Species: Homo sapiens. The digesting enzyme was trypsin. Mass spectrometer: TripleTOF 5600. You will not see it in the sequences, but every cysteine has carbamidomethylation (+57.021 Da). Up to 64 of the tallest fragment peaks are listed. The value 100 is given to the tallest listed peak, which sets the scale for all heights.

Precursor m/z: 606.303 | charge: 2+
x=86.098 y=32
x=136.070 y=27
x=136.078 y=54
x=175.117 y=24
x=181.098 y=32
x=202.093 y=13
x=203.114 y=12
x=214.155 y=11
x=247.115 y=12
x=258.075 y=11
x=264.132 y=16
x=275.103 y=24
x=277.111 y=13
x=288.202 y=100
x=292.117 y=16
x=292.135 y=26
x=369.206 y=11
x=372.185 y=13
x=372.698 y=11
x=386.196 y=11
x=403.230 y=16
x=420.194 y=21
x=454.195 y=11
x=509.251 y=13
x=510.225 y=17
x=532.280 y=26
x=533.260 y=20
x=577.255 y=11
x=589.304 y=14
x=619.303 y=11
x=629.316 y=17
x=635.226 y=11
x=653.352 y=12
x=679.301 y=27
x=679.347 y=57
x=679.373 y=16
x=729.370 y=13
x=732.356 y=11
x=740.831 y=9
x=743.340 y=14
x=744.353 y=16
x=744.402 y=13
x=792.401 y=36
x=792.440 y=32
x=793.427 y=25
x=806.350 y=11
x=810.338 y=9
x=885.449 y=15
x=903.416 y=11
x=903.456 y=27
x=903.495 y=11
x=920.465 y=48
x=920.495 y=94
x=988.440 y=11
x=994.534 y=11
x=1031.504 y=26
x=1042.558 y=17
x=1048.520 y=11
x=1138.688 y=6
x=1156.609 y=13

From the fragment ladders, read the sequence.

Converting the precursor at m/z 606.303 (2+) to neutral mass gives 1210.591 Da.

y series from the C-terminal end, starting value H2O + H+ (19.018):
y1 175.117: +156.099 = R
y2 288.202: +113.085 = L/I
y3 403.230: +115.028 = D
y4 532.280: +129.050 = E
y5 679.347: +147.067 = F
y6 792.440: +113.093 = L/I
y7 920.495: +128.055 = Q
From the end of the y ladder to the whole peptide (MH+): 291.10 = maybe Q + Y; order not shown

b series, reading in from the N-terminus, initial value a proton (1.007):
b2 292.135: +291.128 = maybe Q + Y; order not shown
b3 420.194: +128.059 = Q

Putting the steps together: (291.128 Da)QLFEDLR. This is not a full sequence. L stands for leucine or isoleucine, which have the same mass.

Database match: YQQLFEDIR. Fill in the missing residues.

Gap 291.128 -> YQ (291.122)
Total: 1210.598 Da calculated, 1210.591 Da from the precursor.

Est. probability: 99%
Interpreted peaks: y1 175.12 | y2 288.20 | y3 403.23 | y4 532.28 | y5 679.35 | y6 792.44 | y7 920.50 | b2 292.14 | b3 420.19 | y3-NH3 386.20 | y7-NH3 903.46 | y8-NH3 1031.50 | b2-NH3 275.10 | a2 264.13 | imm(L/I) 86.10 | imm(Y) 136.08